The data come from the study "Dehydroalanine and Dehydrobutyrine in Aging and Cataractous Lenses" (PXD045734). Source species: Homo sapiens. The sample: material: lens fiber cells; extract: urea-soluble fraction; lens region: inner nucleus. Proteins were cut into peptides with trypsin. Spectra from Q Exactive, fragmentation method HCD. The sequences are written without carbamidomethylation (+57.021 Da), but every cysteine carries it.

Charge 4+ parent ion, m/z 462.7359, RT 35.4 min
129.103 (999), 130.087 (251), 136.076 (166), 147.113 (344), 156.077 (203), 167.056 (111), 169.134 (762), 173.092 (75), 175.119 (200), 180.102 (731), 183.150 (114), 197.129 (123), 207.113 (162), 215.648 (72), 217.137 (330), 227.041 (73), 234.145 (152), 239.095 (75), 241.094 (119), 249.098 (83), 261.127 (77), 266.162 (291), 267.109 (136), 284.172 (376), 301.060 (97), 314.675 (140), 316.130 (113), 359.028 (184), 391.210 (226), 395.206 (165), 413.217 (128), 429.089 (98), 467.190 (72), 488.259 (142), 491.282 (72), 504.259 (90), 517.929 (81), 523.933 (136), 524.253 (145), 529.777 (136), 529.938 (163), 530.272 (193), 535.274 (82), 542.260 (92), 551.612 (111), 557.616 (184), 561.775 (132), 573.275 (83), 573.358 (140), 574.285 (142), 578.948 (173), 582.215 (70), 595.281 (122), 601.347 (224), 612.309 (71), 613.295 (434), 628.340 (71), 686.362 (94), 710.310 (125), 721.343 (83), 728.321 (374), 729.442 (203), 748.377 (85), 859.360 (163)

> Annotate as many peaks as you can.
129.10 y1-H2O, 130.09 y1-NH3, 147.11 y1, 197.13 b2-CH4SO, 207.11 y3^2, 261.13 b2, 266.16 y2-H2O, 284.17 y2, 391.21 int SFR, 395.21 y3-H2O, 413.22 y3, 467.19 int AQ[+0.9840]EH, 488.26 int SFRP, 524.25 y4-H2O, 529.94 y13^3, 530.27 y13^3 isotope, 542.26 y4, 578.95 y14^3, 595.28 y5-H2O, 613.30 y5, 710.31 y6-H2O, 728.32 y6, 748.38 b6, 859.36 y7

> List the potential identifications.
* LM[+15.9949]SFRPIKMDAQ[+0.9840]EHK 95%

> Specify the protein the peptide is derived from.
Beta-crystallin B1 (CRYBB1, P53674), residues 136 to 150.